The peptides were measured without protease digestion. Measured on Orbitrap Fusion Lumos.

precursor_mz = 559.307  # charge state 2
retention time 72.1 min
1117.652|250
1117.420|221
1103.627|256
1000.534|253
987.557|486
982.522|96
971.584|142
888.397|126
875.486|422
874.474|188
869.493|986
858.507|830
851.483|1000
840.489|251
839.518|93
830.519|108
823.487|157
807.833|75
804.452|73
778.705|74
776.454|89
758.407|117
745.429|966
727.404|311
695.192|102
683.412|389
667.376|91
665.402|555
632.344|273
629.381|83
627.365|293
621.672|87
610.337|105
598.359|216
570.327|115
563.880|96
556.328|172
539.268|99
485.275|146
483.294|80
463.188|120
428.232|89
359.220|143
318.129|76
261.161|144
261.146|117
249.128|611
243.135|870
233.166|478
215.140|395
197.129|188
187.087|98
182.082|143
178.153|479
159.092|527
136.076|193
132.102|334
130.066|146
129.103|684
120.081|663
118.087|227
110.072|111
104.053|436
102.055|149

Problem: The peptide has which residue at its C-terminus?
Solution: It is valine (V).

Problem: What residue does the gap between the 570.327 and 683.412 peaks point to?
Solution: The interval measures 113.085 and matches leucine or isoleucine (L/I), residue mass 113.084.

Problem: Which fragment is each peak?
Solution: y1 = 118.087, y2 = 249.128, y6 = 804.452, y7 = 875.486, b2 = 243.135, b5 = 570.327, b6 = 683.412, b7 = 869.493, b8 = 1000.534, b6-18 = 665.402, b7-18 = 851.483, b8-18 = 982.522, a1 = 102.055, a2 = 215.140, QLW internal = 428.232, KQLW internal = 556.328, immonium M = 104.053, immonium W = 159.092

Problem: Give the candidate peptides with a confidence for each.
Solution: ELAKQLWMV
Estimated probability: 0.99
Likely interfering peptide: FLNKEILEL/2 at m/z 559.83, with y1 = 132.102, y2 = 261.146, b2 = 261.161, b5 = 632.344, b6 = 745.429, b7 = 858.507, y8 = 971.584, b8 = 987.557